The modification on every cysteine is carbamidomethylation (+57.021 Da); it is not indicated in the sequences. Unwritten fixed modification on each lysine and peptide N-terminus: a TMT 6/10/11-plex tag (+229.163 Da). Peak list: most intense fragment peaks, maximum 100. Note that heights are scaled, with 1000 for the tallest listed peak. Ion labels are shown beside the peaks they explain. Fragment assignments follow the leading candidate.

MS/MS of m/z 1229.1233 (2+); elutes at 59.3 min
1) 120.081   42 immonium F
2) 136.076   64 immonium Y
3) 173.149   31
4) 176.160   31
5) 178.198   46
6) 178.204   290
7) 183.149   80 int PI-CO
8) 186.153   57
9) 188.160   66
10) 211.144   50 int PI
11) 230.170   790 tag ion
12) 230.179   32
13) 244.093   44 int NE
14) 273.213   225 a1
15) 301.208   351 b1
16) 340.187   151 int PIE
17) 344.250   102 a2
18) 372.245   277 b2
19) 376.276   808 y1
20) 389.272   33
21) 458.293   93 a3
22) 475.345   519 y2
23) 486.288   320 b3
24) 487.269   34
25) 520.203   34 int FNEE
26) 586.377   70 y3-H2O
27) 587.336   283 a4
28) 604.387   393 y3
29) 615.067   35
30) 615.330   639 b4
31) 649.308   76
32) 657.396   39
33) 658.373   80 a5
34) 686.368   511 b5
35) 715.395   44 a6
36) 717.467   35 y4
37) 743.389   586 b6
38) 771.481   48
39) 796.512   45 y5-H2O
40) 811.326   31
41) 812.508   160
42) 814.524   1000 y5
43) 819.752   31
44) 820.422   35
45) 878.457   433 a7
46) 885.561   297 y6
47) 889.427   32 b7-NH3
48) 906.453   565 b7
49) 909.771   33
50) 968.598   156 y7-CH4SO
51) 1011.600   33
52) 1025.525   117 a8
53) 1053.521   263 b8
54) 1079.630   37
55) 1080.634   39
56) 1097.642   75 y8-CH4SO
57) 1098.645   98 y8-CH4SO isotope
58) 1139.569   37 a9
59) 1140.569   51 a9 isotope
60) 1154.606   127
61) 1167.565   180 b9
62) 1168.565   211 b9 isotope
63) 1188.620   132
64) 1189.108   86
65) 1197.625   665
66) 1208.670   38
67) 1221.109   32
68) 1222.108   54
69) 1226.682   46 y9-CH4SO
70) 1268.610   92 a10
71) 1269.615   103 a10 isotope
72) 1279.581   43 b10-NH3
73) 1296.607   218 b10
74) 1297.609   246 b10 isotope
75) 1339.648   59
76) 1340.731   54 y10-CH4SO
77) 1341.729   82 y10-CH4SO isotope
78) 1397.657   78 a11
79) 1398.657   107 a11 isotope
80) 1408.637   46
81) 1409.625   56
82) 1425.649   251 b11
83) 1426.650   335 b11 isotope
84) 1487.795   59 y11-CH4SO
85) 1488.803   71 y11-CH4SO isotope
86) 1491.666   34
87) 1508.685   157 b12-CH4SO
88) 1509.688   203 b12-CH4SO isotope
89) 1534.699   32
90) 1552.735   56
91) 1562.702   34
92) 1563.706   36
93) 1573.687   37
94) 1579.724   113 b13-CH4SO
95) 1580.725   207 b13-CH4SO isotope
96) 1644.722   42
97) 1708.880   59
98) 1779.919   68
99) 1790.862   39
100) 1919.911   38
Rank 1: AANEAGYFNEEM(ox)APIEVK
Confidence: 99%
Other contenders: nothing close
Molecular formula: C103[13C]8H171N23[15N]2O35S; Precursor error: +0.9 ppm; Share of listed intensity explained: 81%; Bonds covered: 17 of 17; Protein: 3-ketoacyl-CoA thiolase, mitochondrial (Acaa2, Q8BWT1)

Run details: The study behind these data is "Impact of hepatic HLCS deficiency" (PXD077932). The biological source of the sample is Mus musculus. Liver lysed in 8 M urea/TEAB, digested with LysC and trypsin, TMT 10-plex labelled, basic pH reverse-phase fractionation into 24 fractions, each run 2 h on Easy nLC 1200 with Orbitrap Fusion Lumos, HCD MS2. Recorded for this sample: run type: fraction series; material: liver; genotype: Hlcs floxed; time: 24 h fasted; tmt mix: eGFP-injected control and iCre-injected Hlcs liver knockout; fraction: 18. Enzyme used for proteolysis: trypsin. How were the spectra acquired? On Orbitrap Fusion Lumos, using HCD.